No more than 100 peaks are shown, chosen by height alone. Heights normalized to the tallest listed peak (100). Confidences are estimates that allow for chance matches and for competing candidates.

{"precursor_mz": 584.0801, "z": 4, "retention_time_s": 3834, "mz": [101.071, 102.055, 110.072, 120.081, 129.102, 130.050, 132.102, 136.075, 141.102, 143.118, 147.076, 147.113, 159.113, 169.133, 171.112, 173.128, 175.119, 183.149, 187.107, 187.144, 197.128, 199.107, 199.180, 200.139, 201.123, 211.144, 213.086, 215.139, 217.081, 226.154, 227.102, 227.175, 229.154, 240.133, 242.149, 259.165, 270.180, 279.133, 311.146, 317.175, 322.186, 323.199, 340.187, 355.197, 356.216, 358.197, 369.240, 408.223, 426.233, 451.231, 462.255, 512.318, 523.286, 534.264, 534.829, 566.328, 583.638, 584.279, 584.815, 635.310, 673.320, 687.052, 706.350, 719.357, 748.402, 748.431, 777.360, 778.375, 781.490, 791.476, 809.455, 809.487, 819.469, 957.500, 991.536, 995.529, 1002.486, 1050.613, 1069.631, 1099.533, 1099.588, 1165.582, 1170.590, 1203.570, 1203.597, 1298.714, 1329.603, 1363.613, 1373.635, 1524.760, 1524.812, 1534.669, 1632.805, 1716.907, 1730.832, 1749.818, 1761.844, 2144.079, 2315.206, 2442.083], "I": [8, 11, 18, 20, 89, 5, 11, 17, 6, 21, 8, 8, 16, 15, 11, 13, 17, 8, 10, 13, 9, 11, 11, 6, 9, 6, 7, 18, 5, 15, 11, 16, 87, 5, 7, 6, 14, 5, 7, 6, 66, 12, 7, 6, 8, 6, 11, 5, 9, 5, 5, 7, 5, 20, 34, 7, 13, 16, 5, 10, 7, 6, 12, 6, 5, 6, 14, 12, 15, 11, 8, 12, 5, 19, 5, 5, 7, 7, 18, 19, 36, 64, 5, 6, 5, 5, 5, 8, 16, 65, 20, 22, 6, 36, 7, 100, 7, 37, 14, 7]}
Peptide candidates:
* KGTPKTPVPEKAPPKAATPDFR: probable, 90%
Molecular formula: C106H173N29O30
Monoisotopic mass: 2332.2903 Da
Share of listed intensity explained: 17%
Protein: Myosin light chain kinase, smooth muscle (Mylk, Q6PDN3)
Protein positions: 948-969
Measured neutral mass: 2332.291 Da
Order taken from the database: K1-K5, T6-V8, P9-E10, K11-A12, P13-A16, P19-D20
Assigned peaks: 102.06 is E immonium, 120.08 is F immonium, 175.12 is y1+, 322.19 is y2+, 512.32 is b5+, 534.26 is y4+, 635.31 is y5+, 706.35 is y6+, 781.49 is a8+, 791.48 is b8-H2O+, 809.49 is b8+, 1099.59 is y10+, 1298.71 is y12+, 1524.81 is y14+

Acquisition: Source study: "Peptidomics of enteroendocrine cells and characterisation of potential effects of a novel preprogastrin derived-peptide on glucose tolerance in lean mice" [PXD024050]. Source species: Mus musculus. The workflow contained no protease digestion step. Run on Q Exactive.